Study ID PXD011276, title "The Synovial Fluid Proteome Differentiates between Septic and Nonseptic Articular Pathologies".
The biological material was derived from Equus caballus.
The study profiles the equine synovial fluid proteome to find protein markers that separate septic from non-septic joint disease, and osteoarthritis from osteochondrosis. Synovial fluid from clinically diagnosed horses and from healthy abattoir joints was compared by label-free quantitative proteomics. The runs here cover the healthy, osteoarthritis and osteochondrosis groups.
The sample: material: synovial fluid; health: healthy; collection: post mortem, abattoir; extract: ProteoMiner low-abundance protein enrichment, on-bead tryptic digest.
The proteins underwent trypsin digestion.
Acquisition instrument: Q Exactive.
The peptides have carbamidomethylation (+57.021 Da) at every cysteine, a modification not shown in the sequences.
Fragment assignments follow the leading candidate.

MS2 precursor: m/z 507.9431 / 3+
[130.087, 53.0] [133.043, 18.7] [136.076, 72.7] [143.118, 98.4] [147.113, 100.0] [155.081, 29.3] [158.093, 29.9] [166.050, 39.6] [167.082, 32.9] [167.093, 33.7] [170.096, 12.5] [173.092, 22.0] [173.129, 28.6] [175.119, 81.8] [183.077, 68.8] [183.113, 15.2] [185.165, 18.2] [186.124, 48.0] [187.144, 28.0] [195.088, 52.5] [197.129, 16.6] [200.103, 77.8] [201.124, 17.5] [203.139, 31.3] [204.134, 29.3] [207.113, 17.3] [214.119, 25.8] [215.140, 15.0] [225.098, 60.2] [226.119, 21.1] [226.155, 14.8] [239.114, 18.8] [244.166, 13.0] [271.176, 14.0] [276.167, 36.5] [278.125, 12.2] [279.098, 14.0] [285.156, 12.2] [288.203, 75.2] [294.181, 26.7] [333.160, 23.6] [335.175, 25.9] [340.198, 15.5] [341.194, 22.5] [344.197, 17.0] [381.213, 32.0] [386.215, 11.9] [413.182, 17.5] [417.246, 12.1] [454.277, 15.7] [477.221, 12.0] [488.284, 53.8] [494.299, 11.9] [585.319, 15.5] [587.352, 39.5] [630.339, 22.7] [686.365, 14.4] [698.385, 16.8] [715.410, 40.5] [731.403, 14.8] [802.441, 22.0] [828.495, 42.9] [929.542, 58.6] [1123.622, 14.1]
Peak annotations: y1 +R (175.119), y2 +L (288.203), y3 +E (417.246), y4 +A (488.284), y5 +V (587.352), y5++ (294.181), y6 +Q (715.410), y7 +L (828.495), y8 +T (929.542), y10 +GH (1123.622), b2 +AQ (200.103), y1-NH3 (158.093), y2-NH3 (271.176), y6-NH3 (698.385), b2-NH3 (183.077)
Possible identities:
1. AQAQGHTLQVAELR: secure, 99%
Formula: C64H108N22O21; Monoisotopic mass: 1520.8059 Da; Precursor error: +1.0 ppm; Share of listed intensity explained: 33%; Backbone bonds with an ion: 10 of 13; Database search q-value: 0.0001; From protein: Aldehyde dehydrogenase family 16 member A1 (ALDH16A1, A0A9L0TI87); Stretches of unproven order: A1-Q2, A3-Q4, G5-H6